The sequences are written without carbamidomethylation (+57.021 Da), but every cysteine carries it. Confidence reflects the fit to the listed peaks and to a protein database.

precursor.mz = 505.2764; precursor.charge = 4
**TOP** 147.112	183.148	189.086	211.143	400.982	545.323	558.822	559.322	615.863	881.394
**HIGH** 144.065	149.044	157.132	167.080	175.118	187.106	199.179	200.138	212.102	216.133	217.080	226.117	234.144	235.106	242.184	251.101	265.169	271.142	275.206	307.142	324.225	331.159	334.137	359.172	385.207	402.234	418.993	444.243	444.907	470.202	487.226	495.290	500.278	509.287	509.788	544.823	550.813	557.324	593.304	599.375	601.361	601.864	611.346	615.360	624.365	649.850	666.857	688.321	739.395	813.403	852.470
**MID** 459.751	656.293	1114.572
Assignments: 147.11 = y1, 216.13 = b2, 307.14 = y2, 331.16 = b3, 444.24 = b4, 444.91 = y10 3+, 470.20 = y3, 557.32 = b5, 666.86 = y10 2+, 881.39 = y6
Top candidate: SKDIIEPLLKPQWYCK, secure
Modified residues: only the fixed ones | Molecular formula: C94H148N22O25S | Theoretical neutral mass: 2017.0707 Da | Precursor error: +2.9 ppm | Bond coverage: 9 of 15 | From protein: valine--tRNA ligase (TRIADDRAFT_21001, B3RP34) | Protein positions: 465-480 | Residues the ladder does not order: S1-K2, P7-K10, P11-W13

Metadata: Sample origin: Trichoplax sp. H2. The proteins were cleaved with trypsin. The peptide ions were fragmented by HCD; the mass spectrometer was Q Exactive.